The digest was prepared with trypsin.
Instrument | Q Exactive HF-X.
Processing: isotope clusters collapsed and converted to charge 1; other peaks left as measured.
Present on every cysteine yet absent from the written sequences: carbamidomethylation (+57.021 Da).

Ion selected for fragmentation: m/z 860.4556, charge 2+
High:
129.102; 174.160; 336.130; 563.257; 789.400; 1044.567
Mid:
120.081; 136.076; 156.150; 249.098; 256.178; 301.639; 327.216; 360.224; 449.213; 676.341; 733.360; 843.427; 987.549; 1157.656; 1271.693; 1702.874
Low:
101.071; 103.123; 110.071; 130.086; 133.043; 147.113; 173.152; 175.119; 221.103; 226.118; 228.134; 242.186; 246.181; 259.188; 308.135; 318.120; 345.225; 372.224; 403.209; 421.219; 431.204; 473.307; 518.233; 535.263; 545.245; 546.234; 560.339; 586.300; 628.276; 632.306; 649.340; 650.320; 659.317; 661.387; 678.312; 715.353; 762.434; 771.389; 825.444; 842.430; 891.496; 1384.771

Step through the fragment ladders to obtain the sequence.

For the precursor at m/z 860.4556 in charge state 2+, the neutral mass is 1718.897 Da.

y series, reading in from the C-terminus, initial value water plus a proton (19.018):
y1 147.113: +128.095 = K
y2 246.181: +99.068 = V
y3 360.224: +114.043 = N
y4 473.307: +113.083 = L/I
y5 560.339: +87.032 = S
y6 661.387: +101.048 = T
y7 762.434: +101.047 = T
y9 987.549: +225.115 = a gap consistent with P + Q
y10 1044.567: +57.018 = G
y11 1157.656: +113.089 = L/I
y12 1271.693: +114.037 = N
y13 1384.771: +113.078 = L/I
Between the last y ion and the whole peptide (MH+): 335.13 = a gap that this step does not resolve

Beginning at a proton (1.007), read the b ions from the N-terminus:
b2 249.098: +248.091 = a gap consistent with M(+15.99) + T
b3 336.130: +87.032 = S
b4 449.213: +113.083 = L/I
b5 563.257: +114.044 = N
b6 676.341: +113.084 = L/I
b7 733.360: +57.019 = G

These singly charged ions give only part of the sequence: [248.091]SLNLG[225.115]TTSLNVK. Read L as L or I.

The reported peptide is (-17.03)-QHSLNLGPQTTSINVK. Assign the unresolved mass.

248.091: (-17.03)-QH, 248.091 by calculation
225.115: PQ, 225.111 by calculation
Whole peptide: calculated 1718.895 Da, measured 1718.897.

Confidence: near certain, 99%
Peak annotations: y1 (147.113) | y2 (246.181) | y3 (360.224) | y4 (473.307) | y5 (560.339) | y6 (661.387) | y7 (762.434) | y9 (987.549) | y10 (1044.567) | y11 (1157.656) | y12 (1271.693) | y13 (1384.771) | b2 (249.098) | b3 (336.130) | b4 (449.213) | b5 (563.257) | b6 (676.341) | b7 (733.360) | y1-H2O (129.102) | y1-NH3 (130.086) | b3-H2O (318.120) | b4-H2O (431.204) | b5-H2O (545.245) | b5-NH3 (546.234) | b6-NH3 (659.317) | b7-H2O (715.353) | a2 (221.103) | a3 (308.135) | a4 (421.219) | a5 (535.263) | PQ internal (226.118) | LN internal (228.134) | imm(Q) (101.071) | imm(H) (110.071)